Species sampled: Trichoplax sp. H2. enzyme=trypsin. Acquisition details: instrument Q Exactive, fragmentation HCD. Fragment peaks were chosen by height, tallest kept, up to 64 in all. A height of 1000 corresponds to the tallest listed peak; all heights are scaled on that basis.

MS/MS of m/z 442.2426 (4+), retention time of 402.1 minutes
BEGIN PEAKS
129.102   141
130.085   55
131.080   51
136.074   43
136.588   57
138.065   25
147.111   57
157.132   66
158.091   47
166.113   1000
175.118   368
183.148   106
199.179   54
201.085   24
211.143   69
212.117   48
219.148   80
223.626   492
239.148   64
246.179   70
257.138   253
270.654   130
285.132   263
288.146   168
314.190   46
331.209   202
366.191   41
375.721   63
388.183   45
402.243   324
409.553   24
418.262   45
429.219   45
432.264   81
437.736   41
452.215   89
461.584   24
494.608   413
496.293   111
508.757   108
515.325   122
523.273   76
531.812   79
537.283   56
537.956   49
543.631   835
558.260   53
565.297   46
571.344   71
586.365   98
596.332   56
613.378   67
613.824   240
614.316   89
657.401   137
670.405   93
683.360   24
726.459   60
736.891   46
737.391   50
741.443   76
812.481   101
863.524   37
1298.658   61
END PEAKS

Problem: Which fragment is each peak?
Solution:
- y1 +R, 175.12
- y2^2 +R, 166.11
- y3^2 +D, 223.63
- y4^2 +E, 288.15
- y6^2 +AE, 388.18
- y7^2 +Q, 452.22
- y8^2 +I, 508.76
- y9^2 +L, 565.30
- y10^2 +P, 613.82
- y10^3, 409.55
- y11^3 +R, 461.58
- y12^3 +V, 494.61
- y13^3 +F, 543.63
- b2 +HF, 285.13
- b4^2 +VR, 270.65
- b6^2 +PL, 375.72
- b7 +I, 863.52
- b7^2, 432.26
- b8^2 +Q, 496.29
- b9^2 +A, 531.81
- b10^2 +E, 596.33
- y1-NH3, 158.09
- y2-NH3, 314.19
- y3-NH3, 429.22
- y4-NH3, 558.26
- y11-NH3^2, 683.36
- b3-H2O, 366.19
- b4-NH3, 523.27
- a2, 257.14
- precursor-H2O^4, 437.74
- int PL-CO, 183.15
- int AE, 201.09
- int PL, 211.14

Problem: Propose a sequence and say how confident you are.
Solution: HFVRPLIQAEEDRR (almost certain, 99%)

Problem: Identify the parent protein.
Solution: NADH dehydrogenase [ubiquinone] 1 alpha subcomplex subunit 13 (TRIADDRAFT_54658, B3RSM4, Trichoplax adhaerens), residues 71 to 84.

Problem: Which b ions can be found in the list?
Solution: b2, b4, b6, b7, b8, b9 and b10.